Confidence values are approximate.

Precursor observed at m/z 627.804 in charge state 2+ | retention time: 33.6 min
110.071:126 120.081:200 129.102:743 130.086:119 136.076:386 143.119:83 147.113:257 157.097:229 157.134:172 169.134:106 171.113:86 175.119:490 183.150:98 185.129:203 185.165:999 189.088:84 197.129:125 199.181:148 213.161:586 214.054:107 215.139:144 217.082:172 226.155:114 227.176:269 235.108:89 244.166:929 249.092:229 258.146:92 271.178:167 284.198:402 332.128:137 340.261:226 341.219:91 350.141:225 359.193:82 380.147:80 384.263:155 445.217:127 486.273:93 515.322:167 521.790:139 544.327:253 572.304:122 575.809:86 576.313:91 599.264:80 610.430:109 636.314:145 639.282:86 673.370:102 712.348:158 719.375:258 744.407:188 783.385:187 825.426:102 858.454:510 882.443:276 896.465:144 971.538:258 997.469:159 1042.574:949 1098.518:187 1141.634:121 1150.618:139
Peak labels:
  120.081 Imm-F
  129.102 a2
  130.086 y1-NH3
  136.076 Imm-Y
  147.113 y1
  157.097 b2
  226.155 y2-H2O
  244.166 y2
  258.146 b3
  359.193 y3
  380.147 internal TDY
  572.304 y5
  719.375 y6
  882.443 y7
  997.469 y8
  1098.518 y9
Putative peptide: GVTDYFNVDPK 0.99
Mods: none
Share of listed intensity explained: 30%
Backbone bonds with an ion: 8 of 10
From protein: serine C-palmitoyltransferase (lace, Q9U912)
Order not shown by the fragments: G1-V2, N7-V8

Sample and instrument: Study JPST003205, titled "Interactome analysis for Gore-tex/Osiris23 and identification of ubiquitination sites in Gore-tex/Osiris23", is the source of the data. This sample is of Drosophila melanogaster origin. S2 cells transfected with HA- or Flag-tagged Gox; RIPA lysis; immunoprecipitation with antibody magnetic beads; digestion; nanoLC C18 with LTQ-Orbitrap Velos Pro (CID, experiment 1) or Orbitrap Eclipse with Aurora column (HCD, experiments 2-3), data-dependent. Conditions of this sample: strain: Schneider 2 (S2) cells; material: cultured cells; medium: Sf-900II serum-free medium. Protease used: trypsin.